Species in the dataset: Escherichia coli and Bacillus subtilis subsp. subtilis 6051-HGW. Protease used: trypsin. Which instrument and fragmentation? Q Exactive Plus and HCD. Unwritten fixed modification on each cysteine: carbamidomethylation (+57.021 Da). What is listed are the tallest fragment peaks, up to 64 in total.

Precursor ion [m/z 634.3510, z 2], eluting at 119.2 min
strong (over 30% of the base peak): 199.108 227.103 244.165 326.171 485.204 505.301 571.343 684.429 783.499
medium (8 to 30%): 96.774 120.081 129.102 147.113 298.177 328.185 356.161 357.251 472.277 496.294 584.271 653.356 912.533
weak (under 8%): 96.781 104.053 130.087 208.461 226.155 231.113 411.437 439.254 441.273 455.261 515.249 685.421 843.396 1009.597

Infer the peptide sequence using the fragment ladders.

Since the precursor at m/z 634.3510 has charge 2+, its neutral mass is 1266.687 Da.

Reading from the C-terminal end, the y series starts at water plus a proton (19.018):
y1 147.113: +128.095 = K
y2 244.165: +97.052 = P
y3 357.251: +113.086 = L/I
y4 472.277: +115.026 = D
y5 571.343: +99.066 = V
y6 684.429: +113.086 = L/I
y7 783.499: +99.070 = V
y8 912.533: +129.034 = E
y9 1009.597: +97.064 = P
From the end of the y ladder to the whole peptide (MH+): 258.10 = tentatively E + E

b series, read from the N-terminus, starting from a proton (1.007):
b 356.161: +355.154 = a gap (residues unknown)
b 485.204: +129.043 = E
b 584.271: +99.067 = V

Sequence with mass gaps: {258.10}PEVLVDLPK. L = Leu or Ile.

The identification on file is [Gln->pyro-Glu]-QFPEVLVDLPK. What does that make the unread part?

258.10: [Gln->pyro-Glu]-QF, 258.100 by calculation
The whole peptide comes to 1266.686 Da, against 1266.687 measured.

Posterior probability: 99%
Fragment matches: 120.081: imm(F); 129.102: y1-18; 130.087: y1-17; 147.113: y1; 199.108: internal PE-28; 226.155: y2-18; 227.103: internal PE; 231.113: a2; 244.165: y2; 326.171: internal PEV; 328.185: internal LVD; 356.161: b3; 357.251: y3; 439.254: internal PEVL; 441.273: internal EVLV; 472.277: y4; 485.204: b4; 496.294: y9-18^2; 505.301: y9^2; 571.343: y5; 584.271: b5; 653.356: internal PEVLVD; 684.429: y6; 783.499: y7; 912.533: y8; 1009.597: y9